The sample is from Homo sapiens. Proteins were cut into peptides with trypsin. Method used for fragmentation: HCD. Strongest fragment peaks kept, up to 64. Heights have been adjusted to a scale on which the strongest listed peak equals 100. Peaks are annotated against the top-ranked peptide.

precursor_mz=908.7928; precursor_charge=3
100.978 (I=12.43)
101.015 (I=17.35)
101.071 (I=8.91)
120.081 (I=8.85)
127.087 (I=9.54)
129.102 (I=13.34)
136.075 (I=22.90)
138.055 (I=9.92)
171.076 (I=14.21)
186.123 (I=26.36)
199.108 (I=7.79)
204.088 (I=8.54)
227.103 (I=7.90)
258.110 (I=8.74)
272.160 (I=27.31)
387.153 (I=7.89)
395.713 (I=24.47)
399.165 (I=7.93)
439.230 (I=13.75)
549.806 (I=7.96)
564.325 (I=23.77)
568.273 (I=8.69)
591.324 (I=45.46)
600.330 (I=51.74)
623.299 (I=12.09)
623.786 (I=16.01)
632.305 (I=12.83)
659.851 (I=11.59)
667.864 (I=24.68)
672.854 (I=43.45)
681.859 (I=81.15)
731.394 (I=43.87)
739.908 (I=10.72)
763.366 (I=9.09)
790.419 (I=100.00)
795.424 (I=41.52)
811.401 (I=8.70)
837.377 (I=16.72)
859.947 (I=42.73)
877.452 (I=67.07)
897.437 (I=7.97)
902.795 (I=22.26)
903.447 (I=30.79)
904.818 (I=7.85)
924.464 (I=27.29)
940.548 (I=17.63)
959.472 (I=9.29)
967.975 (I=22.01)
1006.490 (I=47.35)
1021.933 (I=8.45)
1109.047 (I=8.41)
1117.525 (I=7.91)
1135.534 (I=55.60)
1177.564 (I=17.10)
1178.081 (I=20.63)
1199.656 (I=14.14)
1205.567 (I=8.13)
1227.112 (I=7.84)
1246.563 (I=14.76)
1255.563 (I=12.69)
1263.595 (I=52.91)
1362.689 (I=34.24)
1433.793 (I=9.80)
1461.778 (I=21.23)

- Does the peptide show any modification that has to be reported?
  No, none.

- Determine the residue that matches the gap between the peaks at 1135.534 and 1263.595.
  A difference of 128.061 is observed; it matches glutamine (Q), residue mass 128.059.

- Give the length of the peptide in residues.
  24 residues long.

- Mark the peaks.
  790.419 = y7 | 681.859 = b12²⁺ | 877.452 = y8 | 1135.534 = y10 | 1263.595 = y11 | 600.330 = b11²⁺ | 1006.490 = y9 | 591.324 = b11-H2O²⁺ | 731.394 = b13²⁺ | 672.854 = b12-H2O²⁺ | 859.947 = b15²⁺ | 795.424 = b14²⁺ | 1362.689 = precursor²⁺ | 272.160 = b3 | 924.464 = b16²⁺ | 395.713 = y7²⁺ | 564.325 = y5 | 136.075 = imm. Y | 902.795 = precursor-H2O³⁺ | 967.975 = b17²⁺ | 1461.778 = b13 | 1177.564 = y20²⁺ | 623.786 = y11-NH3²⁺ | 1246.563 = y11-NH3 | 1199.656 = b11 | 439.230 = y8²⁺ | 129.102 = y1-H2O | 632.305 = y11²⁺ | 623.299 = y11-H2O²⁺ | 1433.793 = a13 | 959.472 = b17-NH3²⁺ | 763.366 = y13²⁺ | 101.071 = imm. Q | 120.081 = imm. F | 258.110 = internal QE | 568.273 = y10²⁺ | 1109.047 = y19²⁺ | 549.806 = b10²⁺ | 1117.525 = y10-H2O | 227.103 = internal PE | 387.153 = internal QEE | 1227.112 = y21²⁺ | 199.108 = internal PE-CO

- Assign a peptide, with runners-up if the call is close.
  SALVHRYLTGTYVQEESPEGGRFK
Posterior probability: 99%
Close rivals: -